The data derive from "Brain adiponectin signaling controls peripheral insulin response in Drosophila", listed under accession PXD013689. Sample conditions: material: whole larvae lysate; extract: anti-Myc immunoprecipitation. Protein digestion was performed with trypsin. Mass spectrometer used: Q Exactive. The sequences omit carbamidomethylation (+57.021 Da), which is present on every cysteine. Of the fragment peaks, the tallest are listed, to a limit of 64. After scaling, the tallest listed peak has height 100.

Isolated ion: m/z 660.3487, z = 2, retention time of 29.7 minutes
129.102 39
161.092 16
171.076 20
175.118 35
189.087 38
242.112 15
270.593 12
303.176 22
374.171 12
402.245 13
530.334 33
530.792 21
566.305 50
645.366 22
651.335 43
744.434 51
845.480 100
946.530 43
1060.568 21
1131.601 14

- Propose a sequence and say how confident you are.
  STANTTVDKVQR (0.99)

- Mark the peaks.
  161.092 [a2], 171.076 [b2-H2O], 175.118 [y1], 189.087 [b2], 242.112 [b3-H2O], 303.176 [y2], 374.171 [b4], 402.245 [y3], 530.334 [y4], 530.792 [y9 2+], 566.305 [y10 2+], 645.366 [y5], 651.335 [precursor-H2O 2+], 744.434 [y6], 845.480 [y7], 946.530 [y8], 1060.568 [y9], 1131.601 [y10]

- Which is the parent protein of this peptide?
  SAXO downstream of blistered (Sdb, A1Z9M5), residues 3494 to 3505.

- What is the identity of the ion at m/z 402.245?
  Ion y3 is the peak at m/z 402.245: the last 3 residues (VQR), charge 1+.

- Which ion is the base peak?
  The peak at m/z 845.480 is assigned to y7, which represents the last 7 residues (TVDKVQR), charge 1+.